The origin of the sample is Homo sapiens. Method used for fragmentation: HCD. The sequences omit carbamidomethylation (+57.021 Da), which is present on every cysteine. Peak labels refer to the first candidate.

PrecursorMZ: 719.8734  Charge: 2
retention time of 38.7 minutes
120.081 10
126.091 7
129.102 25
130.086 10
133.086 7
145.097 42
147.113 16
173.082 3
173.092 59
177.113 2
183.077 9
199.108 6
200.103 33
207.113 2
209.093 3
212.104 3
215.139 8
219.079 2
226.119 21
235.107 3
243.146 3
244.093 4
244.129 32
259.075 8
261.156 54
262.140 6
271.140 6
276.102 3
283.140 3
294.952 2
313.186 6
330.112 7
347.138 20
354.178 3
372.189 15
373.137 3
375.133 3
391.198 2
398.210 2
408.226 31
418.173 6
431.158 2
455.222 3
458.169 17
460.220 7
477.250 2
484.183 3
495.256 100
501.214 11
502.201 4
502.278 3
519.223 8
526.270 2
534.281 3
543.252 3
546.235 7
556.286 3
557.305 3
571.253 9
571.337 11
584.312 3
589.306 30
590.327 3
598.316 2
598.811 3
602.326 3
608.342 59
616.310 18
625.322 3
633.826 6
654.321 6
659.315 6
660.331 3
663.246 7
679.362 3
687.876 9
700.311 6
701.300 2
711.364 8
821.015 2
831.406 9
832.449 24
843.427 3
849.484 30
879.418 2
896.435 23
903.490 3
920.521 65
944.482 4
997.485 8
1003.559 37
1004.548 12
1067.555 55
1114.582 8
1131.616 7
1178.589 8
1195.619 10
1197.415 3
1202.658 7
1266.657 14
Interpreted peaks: 147.113 y1 +K; 261.156 y2 +N; 408.226 y3 +F; 495.256 y4 +S; 608.342 y5 +L; 849.484 y7 +QI; 920.521 y8 +A; 1067.555 y9 +M(ox); 534.281 y9^2; 1195.619 y10 +Q; 598.316 y10^2; 1266.657 y11 +A; 633.826 y11^2; 173.092 b2 +TA; 244.129 b3 +A; 372.189 b4 +Q; 519.223 b5 +M(ox); 831.406 b8 +AQI; 944.482 b9 +L; 1178.589 b11 +SF; 129.102 y1-H2O; 130.086 y1-NH3; 243.146 y2-H2O; 391.198 y3-NH3; 477.250 y4-H2O; 590.327 y5-H2O; 903.490 y8-NH3; 1003.559 y9-CH4SO; 1131.616 y10-CH4SO; 589.306 y10-H2O^2; 1202.658 y11-CH4SO; 625.322 y11-NH3^2; 226.119 b3-H2O; 354.178 b4-H2O; 455.222 b5-CH4SO; 501.214 b5-H2O; 502.201 b5-NH3; 654.321 b7-CH4SO; 700.311 b7-H2O; 701.300 b7-NH3; 145.097 a2; 687.876 precursor-CH4SO^2; 711.364 precursor-NH3^2; 200.103 internal-AQ; 207.113 internal-SF-CO; 219.079 internal-M(ox)A; 235.107 internal-SF; 271.140 internal-AAQ; 276.102 internal-QM(ox); 313.186 internal-AQI; 347.138 internal-AQM(ox); 418.173 internal-AAQM(ox); 460.220 internal-M(ox)AQI; 120.081 F immonium
Peptide: TAAQM(ox)AQILSFNK [almost certain]
Modified residues: oxidation on M5 | Precursor error: +2.5 ppm | Species: Homo sapiens | Neutral mass: 1437.732 Da | Residues the ladder does not order: T1-A2, Q7-I8